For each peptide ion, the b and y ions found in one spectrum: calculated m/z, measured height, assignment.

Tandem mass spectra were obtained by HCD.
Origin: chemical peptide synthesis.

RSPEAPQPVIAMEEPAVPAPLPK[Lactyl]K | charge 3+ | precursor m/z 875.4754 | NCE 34
147.113 5 y1+
244.140 2 b2+
327.713 4 y5++
347.229 6 y2+
383.696 8 b7++
411.758 8 y7++
432.222 16 b8++
444.282 86 y3+
461.292 2 y8++
470.236 7 b4+
481.756 21 b9++
538.298 17 b10++
541.273 20 b5+
545.337 3 y10++
557.366 3 y4+
573.817 20 b11++
638.326 3 b6+
639.337 4 b12++
654.419 43 y5+
703.858 3 b13++
725.456 5 y6+
766.384 65 b7+
768.380 5 b14++
822.508 100 y7+
921.577 12 y8+
962.505 32 b9+
992.614 4 y9+
1075.589 26 b10+
1089.667 58 y10+
1146.627 24 b11+
1218.709 7 y11+
1277.667 10 b12+
1347.752 8 y12+
1406.710 13 b13+
1478.792 4 y13+
1535.752 27 b14+
1549.829 4 y14+
1662.913 3 y15+
1802.911 6 b17+

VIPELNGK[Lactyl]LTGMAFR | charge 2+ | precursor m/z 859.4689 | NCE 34
175.119 54 y1+
213.160 22 b2+
322.187 15 y2+
393.224 12 y3+
439.255 8 b4+
524.265 11 y4+
581.286 40 y5+
682.334 63 y6+
753.393 45 y13++
795.418 82 y7+
995.534 27 y8+
1052.556 97 y9+
1166.599 100 y10+
1279.683 75 y11+
1408.725 27 y12+
1505.778 78 y13+

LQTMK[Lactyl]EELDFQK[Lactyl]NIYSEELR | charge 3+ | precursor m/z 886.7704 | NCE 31
175.119 37 y1+
209.126 3 y3++
242.150 18 b2+
288.203 28 y2+
343.198 17 b3+
417.246 11 y3+
466.723 4 b7++
474.238 2 b4+
512.259 6 y8++
546.288 20 y4+
612.317 2 y9++
633.320 45 y5+
674.354 4 b5+
749.880 7 y11++
796.384 100 y6+
803.397 3 b6+
818.400 7 b12++
875.422 4 b13++
909.468 30 y7+
932.439 18 b7+
992.979 1 y15++
1023.511 23 y8+
1045.523 15 b8+
1160.550 21 b9+
1223.627 23 y9+
1307.619 1 b10+
1351.685 10 y10+
1613.781 1 y12+

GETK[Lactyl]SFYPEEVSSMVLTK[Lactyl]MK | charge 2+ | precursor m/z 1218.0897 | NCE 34
147.113 8 y1+
187.071 14 b2+
278.153 12 y2+
288.119 7 b3+
478.269 26 y3+
575.267 10 b5+
579.317 36 y4+
692.401 47 y5+
791.470 22 y6+
922.510 19 y7+
1009.542 12 y8+
1096.574 38 y9+
1324.685 9 y11+
1453.728 10 y12+
1550.780 100 y13+
1713.844 11 y14+

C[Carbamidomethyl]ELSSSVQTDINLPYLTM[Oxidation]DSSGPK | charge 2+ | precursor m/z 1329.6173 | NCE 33
147.113 5 y1+
301.187 13 y3+
388.219 11 y4+
475.251 32 y5+
590.278 15 y6+
737.313 15 y7+
838.361 37 y8+
951.445 14 y9+
1211.561 100 y11+
1324.645 20 y12+
1438.688 23 y13+
1666.799 6 y15+

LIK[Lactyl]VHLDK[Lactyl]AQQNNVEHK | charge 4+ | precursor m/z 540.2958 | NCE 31
142.589 1 y2++
147.113 76 y1+
207.111 4 y3++
227.175 71 b2+
256.645 5 y4++
284.172 90 y2+
313.666 10 y5++
332.213 13 b5++
364.553 28 b8+++
370.688 13 y6++
388.233 5 b9+++
388.755 6 b6++
413.214 44 y3+
427.292 31 b3+
430.919 16 b10+++
434.717 5 y7++
446.269 3 b7++
473.605 2 b11+++
498.746 11 y8++
499.255 11 y12+++
512.283 70 y4+
526.360 7 b4+
534.265 14 y9++
544.941 12 y13+++
546.327 48 b8++
577.964 9 y14+++
581.845 16 b9++
582.656 4 b14+++
626.326 77 y5+
634.323 10 y10++
644.669 54 y15+++
645.874 11 b10++
663.419 13 b5+
671.357 17 b16+++
691.837 6 y11++
709.904 6 b11++
740.369 100 y6+
748.379 6 y12++
776.503 7 b6+
816.908 36 y13++
868.427 92 y7+
891.530 6 b7+
966.500 2 y15++
996.486 25 y8+
1067.523 4 y9+
1091.646 6 b8+
1162.683 15 b9+
1267.639 2 y10+
1290.742 5 b10+

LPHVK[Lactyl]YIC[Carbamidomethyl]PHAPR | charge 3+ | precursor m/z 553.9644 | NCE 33
175.119 12 y1+
211.144 5 b2+
240.638 13 y4++
272.172 18 y2+
289.164 25 y5++
324.197 2 b5++
343.209 34 y3+
348.203 10 b3+
405.729 3 b6++
447.271 5 b4+
480.268 23 y4+
577.320 100 y5+
647.388 9 b5+
656.845 1 y10++
810.451 21 b6+
850.435 20 y7+
923.535 9 b7+

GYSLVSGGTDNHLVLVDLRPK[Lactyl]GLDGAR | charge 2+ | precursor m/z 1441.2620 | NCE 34
175.119 22 y1+
221.092 4 b2+
303.178 100 y3+
308.124 9 b3+
418.204 3 y4+
588.310 5 y6+
885.479 23 y8+
916.031 3 y16++
973.053 15 y17++
1154.664 30 y10+
1188.528 7 b12+
1301.612 7 b13+
1400.680 7 b14+
1513.765 4 b15+
1727.860 11 b17+

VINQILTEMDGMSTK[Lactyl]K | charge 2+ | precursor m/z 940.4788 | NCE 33
147.113 9 y1+
213.160 39 b2+
327.203 30 b3+
347.229 36 y2+
448.277 25 y3+
455.261 58 b4+
535.309 46 y4+
568.345 23 b5+
666.349 10 y5+
681.429 3 b6+
723.371 58 y6+
838.398 28 y7+
969.438 42 y8+
1098.481 34 y9+
1199.528 85 y10+
1312.612 100 y11+
1425.696 30 y12+
1553.755 4 y13+
1667.798 6 y14+